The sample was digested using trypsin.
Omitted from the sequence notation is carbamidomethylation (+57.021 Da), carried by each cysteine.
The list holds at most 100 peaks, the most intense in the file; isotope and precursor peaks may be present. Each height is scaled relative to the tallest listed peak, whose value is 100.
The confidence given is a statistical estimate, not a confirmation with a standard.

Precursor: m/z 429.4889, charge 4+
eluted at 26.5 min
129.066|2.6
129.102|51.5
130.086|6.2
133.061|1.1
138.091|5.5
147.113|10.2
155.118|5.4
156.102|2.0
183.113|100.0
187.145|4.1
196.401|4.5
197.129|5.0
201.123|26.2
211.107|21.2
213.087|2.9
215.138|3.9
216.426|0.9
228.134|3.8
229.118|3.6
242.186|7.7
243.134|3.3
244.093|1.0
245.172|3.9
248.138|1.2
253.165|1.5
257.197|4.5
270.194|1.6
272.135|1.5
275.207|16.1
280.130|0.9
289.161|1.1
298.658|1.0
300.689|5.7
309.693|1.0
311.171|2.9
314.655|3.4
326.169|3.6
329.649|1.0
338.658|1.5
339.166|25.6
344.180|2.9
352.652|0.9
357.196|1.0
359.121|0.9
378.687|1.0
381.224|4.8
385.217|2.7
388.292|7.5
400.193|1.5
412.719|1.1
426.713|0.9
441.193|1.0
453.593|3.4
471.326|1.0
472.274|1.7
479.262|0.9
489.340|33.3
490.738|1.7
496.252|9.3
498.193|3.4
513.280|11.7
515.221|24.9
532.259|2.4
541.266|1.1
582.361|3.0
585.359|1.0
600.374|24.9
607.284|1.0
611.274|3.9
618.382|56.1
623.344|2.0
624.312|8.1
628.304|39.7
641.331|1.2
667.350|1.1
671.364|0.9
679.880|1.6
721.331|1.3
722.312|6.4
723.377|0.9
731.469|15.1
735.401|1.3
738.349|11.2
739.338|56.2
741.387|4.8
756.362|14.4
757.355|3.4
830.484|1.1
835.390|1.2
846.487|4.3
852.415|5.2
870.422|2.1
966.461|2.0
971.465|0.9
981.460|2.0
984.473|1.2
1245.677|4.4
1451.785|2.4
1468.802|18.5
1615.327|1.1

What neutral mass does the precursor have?
That works out to 1713.926 Da: (m/z − 1.00728) × 4.

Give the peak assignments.
- y1, 147.113
- y2, 275.207
- y3, 388.292
- y4, 489.340
- y4++, 245.172
- y5, 618.382
- y5++, 309.693
- y6, 731.469
- y7, 846.487
- y10, 1245.677
- y10++, 623.344
- y11++, 679.880
- y11+++, 453.593
- b2, 229.118
- b6, 741.387
- b8, 984.473
- y1-H2O, 129.102
- y1-NH3, 130.086
- y2-H2O, 257.197
- y4-H2O, 471.326
- y5-H2O, 600.374
- y5-H2O++, 300.689
- y8-NH3++, 479.262
- y11-NH3++, 671.364
- y12-H2O, 1468.802
- y12-NH3++, 735.401
- b2-H2O, 211.107
- b3-H2O, 339.166
- b6-H2O, 723.377
- b7-NH3, 852.415
- b7-NH3++, 426.713
- b8-H2O, 966.461
- a2, 201.123
- internal TL-CO, 187.145
- internal TL-H2O, 197.129
- internal TL, 215.138
- internal VQ, 228.134
- internal LK, 242.186
- internal IE, 243.134
- internal DQ, 244.093
- internal LR, 270.194
- internal RD, 272.135
- internal IET-H2O, 326.169
- internal IET, 344.180
- internal DQD, 359.121
- internal LRD, 385.217
- internal RDQ, 400.193
- internal ETLK, 472.274
- internal QLRD, 513.280
- internal RDQD, 515.221

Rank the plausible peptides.
EVQLRDQDIETLKK
Confidence: 0.99

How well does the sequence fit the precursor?
Calculation gives m/z 429.4888, hence an error of +0.2 ppm.